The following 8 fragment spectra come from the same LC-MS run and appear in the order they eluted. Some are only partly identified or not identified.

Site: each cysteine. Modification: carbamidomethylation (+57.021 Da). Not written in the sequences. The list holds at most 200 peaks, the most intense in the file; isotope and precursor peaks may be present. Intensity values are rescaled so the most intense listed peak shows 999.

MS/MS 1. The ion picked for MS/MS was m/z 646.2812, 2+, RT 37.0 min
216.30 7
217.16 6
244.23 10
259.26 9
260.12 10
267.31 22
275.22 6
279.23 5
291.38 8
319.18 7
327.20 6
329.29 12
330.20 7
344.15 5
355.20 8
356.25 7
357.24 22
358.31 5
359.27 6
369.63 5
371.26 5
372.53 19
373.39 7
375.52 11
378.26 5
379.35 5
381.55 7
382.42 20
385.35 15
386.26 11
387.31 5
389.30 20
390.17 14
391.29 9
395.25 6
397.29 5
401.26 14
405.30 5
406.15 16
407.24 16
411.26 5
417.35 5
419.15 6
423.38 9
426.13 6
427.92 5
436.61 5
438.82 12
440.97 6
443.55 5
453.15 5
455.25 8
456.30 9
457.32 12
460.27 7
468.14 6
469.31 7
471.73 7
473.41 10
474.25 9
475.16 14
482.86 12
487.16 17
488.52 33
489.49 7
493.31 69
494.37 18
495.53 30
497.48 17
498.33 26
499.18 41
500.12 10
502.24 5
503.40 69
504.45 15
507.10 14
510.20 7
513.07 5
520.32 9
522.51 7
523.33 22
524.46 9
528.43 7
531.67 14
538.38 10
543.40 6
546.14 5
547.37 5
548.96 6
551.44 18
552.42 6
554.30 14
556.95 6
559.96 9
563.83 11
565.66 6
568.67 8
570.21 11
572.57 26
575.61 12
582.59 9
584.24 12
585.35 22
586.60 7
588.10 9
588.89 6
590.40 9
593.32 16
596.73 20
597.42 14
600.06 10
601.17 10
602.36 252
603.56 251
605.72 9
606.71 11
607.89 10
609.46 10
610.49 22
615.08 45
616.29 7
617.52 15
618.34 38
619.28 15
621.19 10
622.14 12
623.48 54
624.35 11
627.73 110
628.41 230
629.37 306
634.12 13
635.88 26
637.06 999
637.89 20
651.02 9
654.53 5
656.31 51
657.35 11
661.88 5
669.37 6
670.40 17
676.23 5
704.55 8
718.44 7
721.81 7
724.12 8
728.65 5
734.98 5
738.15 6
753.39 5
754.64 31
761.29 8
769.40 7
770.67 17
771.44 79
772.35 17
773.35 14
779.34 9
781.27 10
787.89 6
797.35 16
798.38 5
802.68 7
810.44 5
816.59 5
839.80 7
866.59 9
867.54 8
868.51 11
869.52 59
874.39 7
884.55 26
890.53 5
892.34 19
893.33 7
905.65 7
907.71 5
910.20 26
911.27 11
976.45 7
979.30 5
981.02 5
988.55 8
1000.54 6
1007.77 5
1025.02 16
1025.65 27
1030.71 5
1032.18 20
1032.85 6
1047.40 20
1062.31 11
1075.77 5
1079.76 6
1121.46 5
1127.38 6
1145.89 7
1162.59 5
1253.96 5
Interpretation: DGSYDMQIDNK[Label:13C(6)]
Confidence: 0.65
Alternatives: QDYIDYSDSGK selected as M+1 (prob. 0.15)
Marked peaks for the first candidate: y2 = 267.31, y3 = 382.42, y4 = 495.53, y5 = 623.48, y6 = 754.64, y7 = 869.52, b9 = 1025.65, precursor-H2O^2 = 637.06, y5 M+1 = 624.35

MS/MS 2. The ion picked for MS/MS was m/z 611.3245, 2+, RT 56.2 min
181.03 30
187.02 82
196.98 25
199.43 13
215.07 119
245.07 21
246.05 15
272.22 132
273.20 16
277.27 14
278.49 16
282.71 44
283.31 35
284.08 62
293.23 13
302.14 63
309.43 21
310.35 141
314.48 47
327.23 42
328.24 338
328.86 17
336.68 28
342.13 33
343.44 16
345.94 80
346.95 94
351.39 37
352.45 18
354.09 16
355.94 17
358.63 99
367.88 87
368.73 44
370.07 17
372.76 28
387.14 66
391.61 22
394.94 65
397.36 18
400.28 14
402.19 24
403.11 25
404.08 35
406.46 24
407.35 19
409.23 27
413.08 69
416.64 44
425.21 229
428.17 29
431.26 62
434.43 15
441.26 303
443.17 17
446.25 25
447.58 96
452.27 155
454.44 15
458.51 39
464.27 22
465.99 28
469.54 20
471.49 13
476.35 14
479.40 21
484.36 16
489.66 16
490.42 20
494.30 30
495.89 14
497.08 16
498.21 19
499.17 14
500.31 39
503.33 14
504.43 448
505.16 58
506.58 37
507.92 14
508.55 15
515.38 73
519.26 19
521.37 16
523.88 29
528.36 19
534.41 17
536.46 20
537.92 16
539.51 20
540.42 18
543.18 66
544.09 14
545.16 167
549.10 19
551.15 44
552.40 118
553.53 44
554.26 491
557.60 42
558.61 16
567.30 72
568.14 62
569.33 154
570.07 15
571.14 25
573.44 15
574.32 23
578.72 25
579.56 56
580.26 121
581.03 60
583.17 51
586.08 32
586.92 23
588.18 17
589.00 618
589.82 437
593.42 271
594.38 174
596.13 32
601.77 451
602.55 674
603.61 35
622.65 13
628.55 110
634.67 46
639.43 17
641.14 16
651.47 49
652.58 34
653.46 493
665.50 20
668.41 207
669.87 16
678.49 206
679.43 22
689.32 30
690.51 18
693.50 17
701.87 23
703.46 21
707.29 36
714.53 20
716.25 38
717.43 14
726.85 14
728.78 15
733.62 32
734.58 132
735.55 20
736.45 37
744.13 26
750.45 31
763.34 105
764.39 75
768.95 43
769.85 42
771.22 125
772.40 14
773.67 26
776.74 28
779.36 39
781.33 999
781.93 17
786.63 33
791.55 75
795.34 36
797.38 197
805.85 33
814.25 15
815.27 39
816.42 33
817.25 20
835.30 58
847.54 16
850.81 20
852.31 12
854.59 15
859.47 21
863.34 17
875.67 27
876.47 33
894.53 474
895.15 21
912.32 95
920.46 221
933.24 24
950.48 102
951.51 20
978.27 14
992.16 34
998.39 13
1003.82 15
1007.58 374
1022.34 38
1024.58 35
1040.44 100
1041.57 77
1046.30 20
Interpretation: DVLLQVEDER[Label:13C(6)]
Confidence: 0.99
Alternatives: none
Explained intensity: 40% | Backbone bonds with an ion: 6 of 9
Marked peaks: y3 = 425.21, y4 = 554.26, y5 = 653.46, y6 = 781.33, y7 = 894.53, y8 = 1007.58, y8^2 = 504.43, b2 = 215.07, b3 = 328.24, b4 = 441.26, b5 = 569.33, b6 = 668.41, b7 = 797.38, y6-H2O = 763.34, y7-H2O = 876.47, b5-NH3 = 552.40, a2 = 187.02, precursor-H2O^2 = 602.55, b5-NH3 M+1 = 553.53

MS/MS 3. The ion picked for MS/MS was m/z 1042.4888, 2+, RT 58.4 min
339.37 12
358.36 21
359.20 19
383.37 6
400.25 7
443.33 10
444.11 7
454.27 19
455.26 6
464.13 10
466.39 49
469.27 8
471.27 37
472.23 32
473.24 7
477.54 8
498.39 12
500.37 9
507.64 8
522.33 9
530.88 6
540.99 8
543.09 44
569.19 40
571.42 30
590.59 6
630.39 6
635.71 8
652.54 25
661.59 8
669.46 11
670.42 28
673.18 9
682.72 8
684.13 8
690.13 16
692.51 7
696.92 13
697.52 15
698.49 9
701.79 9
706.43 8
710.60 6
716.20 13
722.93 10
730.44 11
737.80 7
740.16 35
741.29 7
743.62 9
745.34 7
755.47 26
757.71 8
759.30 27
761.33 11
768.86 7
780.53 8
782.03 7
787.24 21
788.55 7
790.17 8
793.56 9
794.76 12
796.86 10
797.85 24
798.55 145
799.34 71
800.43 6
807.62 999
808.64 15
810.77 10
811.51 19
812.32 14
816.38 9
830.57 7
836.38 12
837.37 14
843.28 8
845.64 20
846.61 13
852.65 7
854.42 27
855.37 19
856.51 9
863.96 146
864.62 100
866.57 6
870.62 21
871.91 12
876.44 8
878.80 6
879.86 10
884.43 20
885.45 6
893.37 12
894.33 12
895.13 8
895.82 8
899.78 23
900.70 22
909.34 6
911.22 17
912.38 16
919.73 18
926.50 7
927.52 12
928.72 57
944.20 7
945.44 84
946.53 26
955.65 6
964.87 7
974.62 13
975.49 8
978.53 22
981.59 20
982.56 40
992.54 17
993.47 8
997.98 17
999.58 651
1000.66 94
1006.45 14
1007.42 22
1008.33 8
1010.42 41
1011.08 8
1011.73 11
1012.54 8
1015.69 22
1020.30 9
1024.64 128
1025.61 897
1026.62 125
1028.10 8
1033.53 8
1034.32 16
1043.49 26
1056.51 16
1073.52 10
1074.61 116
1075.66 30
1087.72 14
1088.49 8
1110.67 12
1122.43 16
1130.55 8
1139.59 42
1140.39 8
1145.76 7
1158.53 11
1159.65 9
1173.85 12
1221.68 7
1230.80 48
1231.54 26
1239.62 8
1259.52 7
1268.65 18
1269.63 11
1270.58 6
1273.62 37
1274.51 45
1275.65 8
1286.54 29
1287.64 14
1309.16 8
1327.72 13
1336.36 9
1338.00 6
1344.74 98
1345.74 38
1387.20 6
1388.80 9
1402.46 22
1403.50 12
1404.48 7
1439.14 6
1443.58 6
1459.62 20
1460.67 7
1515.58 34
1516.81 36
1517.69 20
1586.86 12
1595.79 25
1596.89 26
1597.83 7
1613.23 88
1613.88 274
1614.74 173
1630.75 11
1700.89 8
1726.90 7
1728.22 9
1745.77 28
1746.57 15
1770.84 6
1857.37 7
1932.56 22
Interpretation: VEELPGDNGVEFTQDDSVK[Label:13C(6)]
Confidence: 0.99
Alternatives: none
Explained intensity: 38% | Backbone bonds with an ion: 10 of 18
Marked peaks: y5 = 569.19, y7 = 798.55, y8 = 945.44, y9 = 1074.61, y11 = 1230.80, y12 = 1344.74, y14 = 1516.81, y15 = 1613.88, y15^2 = 807.62, y16^2 = 863.96, b3 = 358.36, b4 = 471.27, b8 = 854.42, b10 = 1010.42, b11 = 1139.59, b12 = 1286.54, b16 = 1745.77, y15-H2O = 1595.79, a10 = 982.56, y8 M+1 = 946.53, y9 M+1 = 1075.66, b11 M+1 = 1140.39, b12 M+1 = 1287.64, y12 M+1 = 1345.74, y14 M+1 = 1517.69, y15 M+1 = 1614.74, b16 M+1 = 1746.57

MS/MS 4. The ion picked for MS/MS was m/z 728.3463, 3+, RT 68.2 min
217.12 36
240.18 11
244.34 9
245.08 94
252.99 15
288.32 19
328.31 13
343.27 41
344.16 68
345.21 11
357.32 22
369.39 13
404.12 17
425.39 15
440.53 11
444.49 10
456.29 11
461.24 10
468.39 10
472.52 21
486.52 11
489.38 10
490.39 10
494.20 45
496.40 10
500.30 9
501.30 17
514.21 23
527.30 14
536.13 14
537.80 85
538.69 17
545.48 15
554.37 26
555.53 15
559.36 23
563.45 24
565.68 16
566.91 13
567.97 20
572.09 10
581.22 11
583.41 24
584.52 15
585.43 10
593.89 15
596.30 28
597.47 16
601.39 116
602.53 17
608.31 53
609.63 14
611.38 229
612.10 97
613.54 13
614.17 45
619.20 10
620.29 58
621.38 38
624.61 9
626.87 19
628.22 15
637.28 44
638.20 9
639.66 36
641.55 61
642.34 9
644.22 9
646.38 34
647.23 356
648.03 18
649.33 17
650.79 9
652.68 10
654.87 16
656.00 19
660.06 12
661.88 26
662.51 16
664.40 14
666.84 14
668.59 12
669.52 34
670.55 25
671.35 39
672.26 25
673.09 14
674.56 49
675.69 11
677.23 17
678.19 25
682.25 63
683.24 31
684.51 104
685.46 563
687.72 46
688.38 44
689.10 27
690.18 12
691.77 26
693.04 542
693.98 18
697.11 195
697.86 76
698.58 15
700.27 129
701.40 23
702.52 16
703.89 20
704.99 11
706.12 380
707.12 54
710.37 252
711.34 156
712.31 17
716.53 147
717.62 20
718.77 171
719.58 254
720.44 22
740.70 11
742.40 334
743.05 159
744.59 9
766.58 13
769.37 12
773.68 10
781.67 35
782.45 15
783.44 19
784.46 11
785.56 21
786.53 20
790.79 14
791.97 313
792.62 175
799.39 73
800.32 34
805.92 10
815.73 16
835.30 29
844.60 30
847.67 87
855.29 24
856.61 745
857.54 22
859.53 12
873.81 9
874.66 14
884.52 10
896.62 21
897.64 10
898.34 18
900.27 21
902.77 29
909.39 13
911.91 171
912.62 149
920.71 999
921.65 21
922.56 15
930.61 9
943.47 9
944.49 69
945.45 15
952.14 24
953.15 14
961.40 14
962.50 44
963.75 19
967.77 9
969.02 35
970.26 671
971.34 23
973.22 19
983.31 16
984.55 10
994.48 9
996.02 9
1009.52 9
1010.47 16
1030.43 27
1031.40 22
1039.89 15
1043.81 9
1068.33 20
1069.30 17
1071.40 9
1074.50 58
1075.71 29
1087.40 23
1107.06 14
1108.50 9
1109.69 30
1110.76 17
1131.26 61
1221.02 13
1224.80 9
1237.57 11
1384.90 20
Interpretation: DEVQEVVYFPAVDHDAESK[Label:13C(6)]
Confidence: 0.90
Alternatives: none
Explained intensity: 47% | Backbone bonds with an ion: 8 of 18
Marked peaks: y10 = 1074.50, y10^2 = 537.80, y11^2 = 611.38, y12^2 = 693.04, y13^2 = 742.40, y14^2 = 791.97, y15^2 = 856.61, y16^2 = 920.71, y17^2 = 970.26, y17^3 = 647.23, b2 = 245.08, b3 = 344.16, b5 = 601.39, b6 = 700.27, b7 = 799.39, b8 = 962.50, b9 = 1109.69, y15-H2O^2 = 847.67, b8-H2O = 944.49, a2 = 217.12, y16-NH3^2 or y16-H2O^2 = 911.91, b5 M+1 = 602.53, b6 M+1 = 701.40, b7 M+1 = 800.32, b8-H2O M+1 = 945.45, b9 M+1 = 1110.76

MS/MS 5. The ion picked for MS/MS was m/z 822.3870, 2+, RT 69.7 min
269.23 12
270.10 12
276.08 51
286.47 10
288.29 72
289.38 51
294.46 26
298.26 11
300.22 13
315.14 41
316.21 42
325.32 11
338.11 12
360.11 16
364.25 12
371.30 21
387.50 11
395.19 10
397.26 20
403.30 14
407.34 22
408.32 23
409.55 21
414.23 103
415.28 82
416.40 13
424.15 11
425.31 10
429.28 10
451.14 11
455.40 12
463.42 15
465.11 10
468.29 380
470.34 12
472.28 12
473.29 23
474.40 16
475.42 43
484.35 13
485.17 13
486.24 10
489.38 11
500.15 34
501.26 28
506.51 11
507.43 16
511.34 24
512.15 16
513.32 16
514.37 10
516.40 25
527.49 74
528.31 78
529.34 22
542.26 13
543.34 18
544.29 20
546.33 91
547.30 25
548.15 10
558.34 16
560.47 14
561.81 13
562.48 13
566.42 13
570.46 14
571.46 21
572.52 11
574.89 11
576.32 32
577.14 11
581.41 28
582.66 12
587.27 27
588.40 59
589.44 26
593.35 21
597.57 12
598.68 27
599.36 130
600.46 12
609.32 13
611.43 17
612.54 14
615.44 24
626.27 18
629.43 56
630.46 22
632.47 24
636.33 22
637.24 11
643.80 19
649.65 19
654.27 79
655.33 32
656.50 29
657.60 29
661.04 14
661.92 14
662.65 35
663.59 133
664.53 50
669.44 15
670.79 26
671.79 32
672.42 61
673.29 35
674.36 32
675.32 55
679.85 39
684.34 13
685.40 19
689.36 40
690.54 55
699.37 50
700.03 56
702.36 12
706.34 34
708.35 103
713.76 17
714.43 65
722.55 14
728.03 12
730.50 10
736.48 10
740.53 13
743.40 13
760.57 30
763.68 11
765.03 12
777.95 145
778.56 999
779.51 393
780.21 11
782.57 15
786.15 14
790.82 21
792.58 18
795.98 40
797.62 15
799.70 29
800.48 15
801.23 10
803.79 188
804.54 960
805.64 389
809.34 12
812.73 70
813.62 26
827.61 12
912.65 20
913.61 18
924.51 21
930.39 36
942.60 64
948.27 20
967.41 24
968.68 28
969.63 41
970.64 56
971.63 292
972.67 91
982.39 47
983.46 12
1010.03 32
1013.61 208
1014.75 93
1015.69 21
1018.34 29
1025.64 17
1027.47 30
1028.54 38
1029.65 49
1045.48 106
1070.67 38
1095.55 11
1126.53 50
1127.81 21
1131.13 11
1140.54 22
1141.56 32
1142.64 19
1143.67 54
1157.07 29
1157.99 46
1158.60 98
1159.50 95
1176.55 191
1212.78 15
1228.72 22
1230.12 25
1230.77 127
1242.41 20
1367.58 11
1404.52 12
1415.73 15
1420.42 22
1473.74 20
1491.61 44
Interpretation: DLGQSNSDLDMPFAK[Label:13C(6)]
Confidence: 0.99
Alternatives: none
Explained intensity: 18% | Backbone bonds with an ion: 9 of 14
Marked peaks: y3 = 371.30, y4 = 468.29, y5 = 599.36, y6 = 714.43, y10 = 1143.67, y11 = 1230.77, y13^2 = 708.35, b4 = 414.23, b5 = 501.26, b6 = 615.44, b9 = 930.39, b10 = 1045.48, b11 = 1176.55, b14 = 1491.61, y8-H2O = 924.51, y10-NH3 = 1126.53, b10-H2O = 1027.47, b10-NH3 = 1028.54, b11-H2O = 1158.60, b14-H2O = 1473.74, a5 = 473.29, a6 = 587.27, y5 M+1 = 600.46

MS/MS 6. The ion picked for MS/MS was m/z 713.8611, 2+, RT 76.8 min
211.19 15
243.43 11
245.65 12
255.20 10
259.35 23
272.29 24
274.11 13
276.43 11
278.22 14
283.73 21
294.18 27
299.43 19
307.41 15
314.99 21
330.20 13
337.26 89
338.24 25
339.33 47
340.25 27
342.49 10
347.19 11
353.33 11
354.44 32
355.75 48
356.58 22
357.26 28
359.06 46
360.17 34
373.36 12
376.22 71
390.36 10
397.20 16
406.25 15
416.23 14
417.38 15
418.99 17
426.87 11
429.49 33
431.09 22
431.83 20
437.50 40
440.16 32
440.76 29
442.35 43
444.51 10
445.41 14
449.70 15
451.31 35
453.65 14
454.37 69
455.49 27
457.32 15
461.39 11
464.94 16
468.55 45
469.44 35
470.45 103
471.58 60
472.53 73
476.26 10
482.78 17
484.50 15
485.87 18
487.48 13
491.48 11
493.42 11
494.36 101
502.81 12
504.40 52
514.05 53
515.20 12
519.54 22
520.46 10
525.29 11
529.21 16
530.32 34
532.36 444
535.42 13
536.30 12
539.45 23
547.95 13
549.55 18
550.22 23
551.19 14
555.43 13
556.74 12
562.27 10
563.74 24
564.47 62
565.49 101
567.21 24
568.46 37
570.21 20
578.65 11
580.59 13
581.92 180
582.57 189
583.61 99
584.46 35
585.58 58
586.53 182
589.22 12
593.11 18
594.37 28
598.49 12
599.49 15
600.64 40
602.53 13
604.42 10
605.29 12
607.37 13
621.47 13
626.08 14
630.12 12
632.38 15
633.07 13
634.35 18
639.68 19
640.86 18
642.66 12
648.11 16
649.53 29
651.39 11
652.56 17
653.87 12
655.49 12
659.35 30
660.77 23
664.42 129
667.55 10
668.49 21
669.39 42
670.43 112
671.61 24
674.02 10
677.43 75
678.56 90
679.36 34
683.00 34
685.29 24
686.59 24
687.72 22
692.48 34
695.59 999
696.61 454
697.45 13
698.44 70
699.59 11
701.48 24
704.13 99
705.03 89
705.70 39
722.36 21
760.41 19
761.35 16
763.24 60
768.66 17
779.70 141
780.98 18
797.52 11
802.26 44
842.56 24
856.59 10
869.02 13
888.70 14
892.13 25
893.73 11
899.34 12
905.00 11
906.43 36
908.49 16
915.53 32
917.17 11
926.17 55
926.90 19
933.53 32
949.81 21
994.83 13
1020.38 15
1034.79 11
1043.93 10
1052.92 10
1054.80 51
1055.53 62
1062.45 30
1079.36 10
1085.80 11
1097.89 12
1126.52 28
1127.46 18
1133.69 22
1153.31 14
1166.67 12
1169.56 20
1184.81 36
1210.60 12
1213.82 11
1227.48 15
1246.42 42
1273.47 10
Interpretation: EIEEFDGLEALR[Label:13C(6)]
Confidence: 0.90
Alternatives: none
Explained intensity: 8% | Backbone bonds with an ion: 6 of 11
Marked peaks: y2 = 294.18, y4 = 494.36, y6 = 664.42, y7 = 779.70, y9 = 1055.53, b6 = 763.24, b8 = 933.53, b9 = 1062.45, b7-H2O = 802.26, b8-H2O = 915.53

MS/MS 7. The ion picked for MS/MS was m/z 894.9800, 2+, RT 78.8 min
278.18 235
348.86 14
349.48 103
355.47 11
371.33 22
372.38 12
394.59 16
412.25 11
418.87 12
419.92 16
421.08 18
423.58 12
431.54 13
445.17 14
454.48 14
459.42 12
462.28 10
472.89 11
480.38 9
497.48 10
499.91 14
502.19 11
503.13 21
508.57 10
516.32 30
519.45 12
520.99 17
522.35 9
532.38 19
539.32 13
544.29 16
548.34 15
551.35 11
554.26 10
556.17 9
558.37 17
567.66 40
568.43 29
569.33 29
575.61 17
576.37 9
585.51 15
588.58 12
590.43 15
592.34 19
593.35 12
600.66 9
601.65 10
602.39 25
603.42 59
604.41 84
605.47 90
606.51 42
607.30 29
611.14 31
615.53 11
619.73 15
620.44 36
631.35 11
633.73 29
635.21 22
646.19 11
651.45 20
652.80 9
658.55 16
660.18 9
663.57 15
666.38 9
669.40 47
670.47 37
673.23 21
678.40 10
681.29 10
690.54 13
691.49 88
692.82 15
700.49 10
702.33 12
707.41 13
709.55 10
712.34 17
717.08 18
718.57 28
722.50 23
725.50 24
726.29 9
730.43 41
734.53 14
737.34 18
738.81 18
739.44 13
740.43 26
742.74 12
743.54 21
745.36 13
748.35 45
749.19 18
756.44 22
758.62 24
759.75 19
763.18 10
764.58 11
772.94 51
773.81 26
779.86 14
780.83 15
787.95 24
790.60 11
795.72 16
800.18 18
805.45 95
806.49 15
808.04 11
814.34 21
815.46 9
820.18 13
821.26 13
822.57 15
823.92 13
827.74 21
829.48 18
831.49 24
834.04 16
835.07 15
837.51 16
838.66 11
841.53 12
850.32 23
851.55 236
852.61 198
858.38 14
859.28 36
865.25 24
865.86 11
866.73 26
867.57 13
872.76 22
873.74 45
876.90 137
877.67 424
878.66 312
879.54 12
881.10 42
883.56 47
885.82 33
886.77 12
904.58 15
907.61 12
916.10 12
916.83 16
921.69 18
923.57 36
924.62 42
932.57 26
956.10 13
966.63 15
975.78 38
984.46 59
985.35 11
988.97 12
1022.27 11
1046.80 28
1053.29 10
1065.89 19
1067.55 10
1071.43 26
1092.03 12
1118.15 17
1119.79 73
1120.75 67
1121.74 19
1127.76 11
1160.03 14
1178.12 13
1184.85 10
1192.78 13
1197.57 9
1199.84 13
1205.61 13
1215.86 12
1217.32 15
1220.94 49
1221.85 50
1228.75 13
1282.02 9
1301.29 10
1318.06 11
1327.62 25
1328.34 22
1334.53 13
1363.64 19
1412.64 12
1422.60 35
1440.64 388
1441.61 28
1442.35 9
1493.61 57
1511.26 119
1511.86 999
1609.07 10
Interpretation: DLDQASLAAVSQQLAPR[Label:13C(6)]
Confidence: 0.95
Alternatives: none
Explained intensity: 31% | Backbone bonds with an ion: 7 of 16
Marked peaks: y2 = 278.18, y3 = 349.48, y6 = 718.57, y7 = 805.45, b7 = 743.54, b8 = 814.34, b10 = 984.46, b11 = 1071.43, b13 = 1327.62, b14 = 1440.64, b15 = 1511.86, b7-H2O = 725.50, b14-H2O = 1422.60, b15-H2O = 1493.61, a6 = 602.39, y7 M+1 = 806.49, b8 M+1 = 815.46, b10 M+1 = 985.35, b14 M+1 = 1441.61

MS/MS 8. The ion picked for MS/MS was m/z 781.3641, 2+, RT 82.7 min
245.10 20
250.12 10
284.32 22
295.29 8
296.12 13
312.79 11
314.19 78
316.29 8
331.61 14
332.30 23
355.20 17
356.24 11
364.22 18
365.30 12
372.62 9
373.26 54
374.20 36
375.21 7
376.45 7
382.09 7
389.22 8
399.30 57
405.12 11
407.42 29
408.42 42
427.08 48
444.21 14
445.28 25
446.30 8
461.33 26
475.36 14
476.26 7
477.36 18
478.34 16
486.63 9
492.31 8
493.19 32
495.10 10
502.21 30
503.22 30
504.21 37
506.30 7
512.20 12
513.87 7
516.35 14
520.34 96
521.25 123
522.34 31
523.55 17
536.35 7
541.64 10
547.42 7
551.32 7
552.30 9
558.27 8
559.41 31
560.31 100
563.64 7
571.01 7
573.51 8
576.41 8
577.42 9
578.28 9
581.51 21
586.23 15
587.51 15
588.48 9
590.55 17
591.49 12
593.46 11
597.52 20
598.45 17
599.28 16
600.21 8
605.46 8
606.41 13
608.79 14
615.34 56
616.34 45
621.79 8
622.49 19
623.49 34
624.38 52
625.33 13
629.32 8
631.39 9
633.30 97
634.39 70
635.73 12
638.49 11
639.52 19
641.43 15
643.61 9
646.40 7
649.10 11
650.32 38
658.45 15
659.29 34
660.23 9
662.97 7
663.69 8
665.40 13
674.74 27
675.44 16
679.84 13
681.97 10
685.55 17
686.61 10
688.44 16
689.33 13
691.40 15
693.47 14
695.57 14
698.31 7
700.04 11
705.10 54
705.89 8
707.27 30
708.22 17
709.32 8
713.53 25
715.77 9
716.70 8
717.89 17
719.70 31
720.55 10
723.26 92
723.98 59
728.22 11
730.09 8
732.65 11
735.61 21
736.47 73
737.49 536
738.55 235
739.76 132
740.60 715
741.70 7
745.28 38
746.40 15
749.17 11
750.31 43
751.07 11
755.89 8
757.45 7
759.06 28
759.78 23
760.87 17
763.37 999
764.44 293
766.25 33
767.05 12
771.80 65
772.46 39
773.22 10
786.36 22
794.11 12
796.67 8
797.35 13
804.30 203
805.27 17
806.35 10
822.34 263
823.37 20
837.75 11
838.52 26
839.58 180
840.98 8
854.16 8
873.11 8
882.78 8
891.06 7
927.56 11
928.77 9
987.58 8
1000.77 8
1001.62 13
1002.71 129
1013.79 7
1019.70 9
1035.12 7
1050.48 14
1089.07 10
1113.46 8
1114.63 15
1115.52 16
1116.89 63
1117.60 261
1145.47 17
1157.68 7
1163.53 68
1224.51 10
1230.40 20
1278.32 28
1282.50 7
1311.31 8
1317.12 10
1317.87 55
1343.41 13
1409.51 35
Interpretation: DESIDYVPMLDMK[Label:13C(6)]
Confidence: 0.99
Alternatives: none
Explained intensity: 32% | Backbone bonds with an ion: 10 of 12
Marked peaks: y2 = 284.32, y3 = 399.30, y6 = 740.60, y7 = 839.58, y8 = 1002.71, y9 = 1117.60, y9^2 = 559.41, y11 = 1317.87, y12^2 = 723.98, b2 = 245.10, b3 = 332.30, b4 = 445.28, b5 = 560.31, b6 = 723.26, b7 = 822.34, b10 = 1163.53, b12 = 1409.51, b3-H2O = 314.19, b7-H2O = 804.30, precursor-H2O^2 = 772.46, b4 M+1 = 446.30, y6 M+1 = 741.70, b7-H2O M+1 = 805.27, b7 M+1 = 823.37

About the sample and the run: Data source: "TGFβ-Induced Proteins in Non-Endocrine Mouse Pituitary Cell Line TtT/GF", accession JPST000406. The sample was taken from Mus musculus. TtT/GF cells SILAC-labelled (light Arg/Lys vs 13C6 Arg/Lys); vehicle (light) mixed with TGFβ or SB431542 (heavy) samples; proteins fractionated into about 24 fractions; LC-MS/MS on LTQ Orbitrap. Conditions of this sample: strain: TtT/GF; material: cultured cells; silac mix: vehicle (light) and SB431542 TGFβ receptor I inhibitor (heavy); fraction: fraction 1. The digesting enzyme was trypsin. Instrument | LTQ Orbitrap. The fragment scans are low resolution (about ±0.5 m/z).